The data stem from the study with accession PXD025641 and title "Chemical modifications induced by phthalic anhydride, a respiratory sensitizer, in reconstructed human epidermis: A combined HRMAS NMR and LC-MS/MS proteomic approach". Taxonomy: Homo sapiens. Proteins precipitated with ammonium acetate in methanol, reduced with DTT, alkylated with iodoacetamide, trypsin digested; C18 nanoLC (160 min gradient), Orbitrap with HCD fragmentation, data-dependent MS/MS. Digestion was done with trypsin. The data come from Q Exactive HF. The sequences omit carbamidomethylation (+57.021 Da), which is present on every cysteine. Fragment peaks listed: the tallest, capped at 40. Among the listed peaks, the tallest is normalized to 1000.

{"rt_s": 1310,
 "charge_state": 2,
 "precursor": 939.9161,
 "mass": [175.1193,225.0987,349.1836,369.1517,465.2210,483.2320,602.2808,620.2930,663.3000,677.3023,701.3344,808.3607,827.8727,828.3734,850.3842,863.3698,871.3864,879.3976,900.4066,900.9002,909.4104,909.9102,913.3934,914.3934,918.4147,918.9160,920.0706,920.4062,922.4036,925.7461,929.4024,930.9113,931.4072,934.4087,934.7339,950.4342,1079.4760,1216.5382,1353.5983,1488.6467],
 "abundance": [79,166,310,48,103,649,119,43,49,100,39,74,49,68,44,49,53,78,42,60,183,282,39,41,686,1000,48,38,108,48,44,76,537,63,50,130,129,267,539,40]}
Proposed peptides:
1. HSGSR(+0.98)HHEAASWADSSR, probability 90%
Modified residues: citrullination on R5 | Chemical formula: C76H111N29O28 | Mass error: +1.2 ppm | Backbone bonds with an ion: 11 of 16 | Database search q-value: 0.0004 | From protein: Filaggrin (FLG, P20930) | Neutral mass: 1877.818 Da | Order not fixed by the main ion series: G3-S4, S11-D14
Peak assignments: 175.1193 y1, 225.0987 b2, 349.1836 y3, 369.1517 b4, 663.3000 b6, 677.3023 y12(2+), 808.3607 y7, 827.8727 y15(2+), 828.3734 y15(2+) M+1, 871.3864 y16(2+), 879.3976 y8, 929.4024 b8, 930.9113 parent-18(2+), 931.4072 parent-17(2+), 950.4342 y9, 1079.4760 y10, 1216.5382 y11, 1353.5983 y12